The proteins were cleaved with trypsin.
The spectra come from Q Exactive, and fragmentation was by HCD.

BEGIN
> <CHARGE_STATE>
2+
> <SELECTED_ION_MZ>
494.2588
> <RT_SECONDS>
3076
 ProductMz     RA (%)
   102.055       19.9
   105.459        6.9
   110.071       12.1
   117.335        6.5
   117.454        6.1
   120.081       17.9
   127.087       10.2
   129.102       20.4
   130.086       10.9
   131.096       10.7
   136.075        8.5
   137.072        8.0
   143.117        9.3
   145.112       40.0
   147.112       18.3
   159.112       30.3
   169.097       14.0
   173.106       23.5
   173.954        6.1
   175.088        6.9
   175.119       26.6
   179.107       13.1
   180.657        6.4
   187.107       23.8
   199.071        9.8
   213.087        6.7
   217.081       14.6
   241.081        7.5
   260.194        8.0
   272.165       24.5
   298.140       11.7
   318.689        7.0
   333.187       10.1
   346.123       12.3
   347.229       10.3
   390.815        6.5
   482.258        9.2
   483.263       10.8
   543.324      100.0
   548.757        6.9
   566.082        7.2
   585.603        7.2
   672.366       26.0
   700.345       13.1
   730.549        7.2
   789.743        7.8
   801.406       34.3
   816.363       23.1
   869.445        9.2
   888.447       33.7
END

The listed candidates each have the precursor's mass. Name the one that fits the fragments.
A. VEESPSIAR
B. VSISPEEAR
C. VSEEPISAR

Option C.

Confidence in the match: 99%
Explained peaks: {"y5": 543.32, "y7": 801.41, "y8": 888.45, "a2": 159.11, "y1": 175.12, "y6": 672.37, "y5++": 272.17, "b2": 187.11, "immonium E": 102.06, "int(SE)": 217.08, "b2-H2O": 169.10, "int(SEE)": 346.12, "b3-H2O": 298.14, "y3": 333.19, "int(SE-H2O)": 199.07}